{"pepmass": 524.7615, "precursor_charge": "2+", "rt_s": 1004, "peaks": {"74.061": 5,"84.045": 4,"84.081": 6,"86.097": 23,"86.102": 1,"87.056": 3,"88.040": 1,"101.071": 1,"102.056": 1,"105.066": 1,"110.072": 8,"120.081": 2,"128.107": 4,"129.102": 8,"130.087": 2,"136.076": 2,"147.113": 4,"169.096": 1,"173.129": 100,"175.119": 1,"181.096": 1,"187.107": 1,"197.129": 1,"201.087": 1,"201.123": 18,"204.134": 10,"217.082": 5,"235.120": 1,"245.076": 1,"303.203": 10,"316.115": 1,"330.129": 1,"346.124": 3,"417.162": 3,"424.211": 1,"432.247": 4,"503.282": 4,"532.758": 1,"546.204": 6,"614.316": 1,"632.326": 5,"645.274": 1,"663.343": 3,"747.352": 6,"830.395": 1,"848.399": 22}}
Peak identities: immonium T = 74.06 | immonium E-H2O = 84.05 | immonium K-NH3 = 84.08 | immonium L/I = 86.10 | immonium D = 88.04 | immonium E = 102.06 | y1-H2O = 129.10 | y1-NH3 = 130.09 | y1 = 147.11 | a2 = 173.13 | y2-NH3 = 187.11 | internal EA = 201.09 | b2 = 201.12 | y2 = 204.13 | internal TD = 217.08 | internal DE = 245.08 | y3 = 303.20 | internal DEA = 316.12 | internal EAE = 330.13 | internal TDE = 346.12 | internal TDEA = 417.16 | y4 = 432.25 | y5 = 503.28 | y6-H2O = 614.32 | y6 = 632.33 | y7 = 747.35 | y8-H2O = 830.40 | y8 = 848.40
Peptide candidates:
#1 SITDEAEVGK (confidence 99%)
Modified residues: none; Molecular formula: C43H73N11O19; Cleavages seen: 8 of 9; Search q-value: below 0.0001; Protein: Polyribonucleotide nucleotidyltransferase (pnp, B8GWZ0); Residues: 616-625; Protein's organism: Caulobacter vibrioides; Neutral mass: 1047.508 Da

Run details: The sample was obtained from Caulobacter vibrioides. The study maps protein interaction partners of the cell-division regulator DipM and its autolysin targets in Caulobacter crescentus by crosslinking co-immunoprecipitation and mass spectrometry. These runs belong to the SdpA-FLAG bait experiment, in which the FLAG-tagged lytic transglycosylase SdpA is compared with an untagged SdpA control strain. The sample: strain: NA1000 derivative; material: cells; extract: anti-FLAG co-immunoprecipitation after formaldehyde crosslinking. Cleaved with trypsin. The instrument in this experiment was Q Exactive Plus; ions were fragmented by HCD.